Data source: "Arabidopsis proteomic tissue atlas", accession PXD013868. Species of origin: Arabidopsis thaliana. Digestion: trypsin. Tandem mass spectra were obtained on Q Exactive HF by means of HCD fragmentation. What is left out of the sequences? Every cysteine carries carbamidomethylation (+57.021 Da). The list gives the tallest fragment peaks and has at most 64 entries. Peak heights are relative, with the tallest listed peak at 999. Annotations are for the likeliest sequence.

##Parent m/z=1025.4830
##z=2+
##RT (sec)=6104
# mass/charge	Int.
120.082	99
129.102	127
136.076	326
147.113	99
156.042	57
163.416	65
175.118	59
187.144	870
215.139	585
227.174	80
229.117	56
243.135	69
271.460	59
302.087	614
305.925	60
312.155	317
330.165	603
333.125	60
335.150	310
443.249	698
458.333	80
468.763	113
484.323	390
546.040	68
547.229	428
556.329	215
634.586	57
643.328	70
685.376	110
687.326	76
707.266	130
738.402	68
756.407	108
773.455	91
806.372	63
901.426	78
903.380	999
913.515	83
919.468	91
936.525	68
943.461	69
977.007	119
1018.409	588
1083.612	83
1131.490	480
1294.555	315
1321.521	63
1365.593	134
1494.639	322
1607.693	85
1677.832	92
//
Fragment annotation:
y1 +R: 175.12
y2 +C: 335.15
y4 +PD: 547.23
y5 +C: 707.27
y7 +PV: 903.38
y8 +D: 1018.41
y9 +I: 1131.49
y10 +Y: 1294.56
y11 +A: 1365.59
y12 +E: 1494.64
b3 +DTI: 330.17
b4 +L: 443.25
b5 +I: 556.33
b6 +E: 685.38
b7 +A: 756.41
b8 +Y: 919.47
b3-H2O: 312.16
b7-H2O: 738.40
int. TI-CO: 187.14
int. TI: 215.14
int. IL: 227.17
int. ID: 229.12
int. IE: 243.14
immonium Y: 136.08
Candidate: DTILIEAYIDPVCPDCR
Posterior probability: 0.99
Monoisotopic mass: 2048.9547 Da; Share of listed intensity explained: 73%; Bonds covered: 12 of 16; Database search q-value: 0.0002; Order not fixed by the main ion series: D1-I3, P11-V12, P14-D15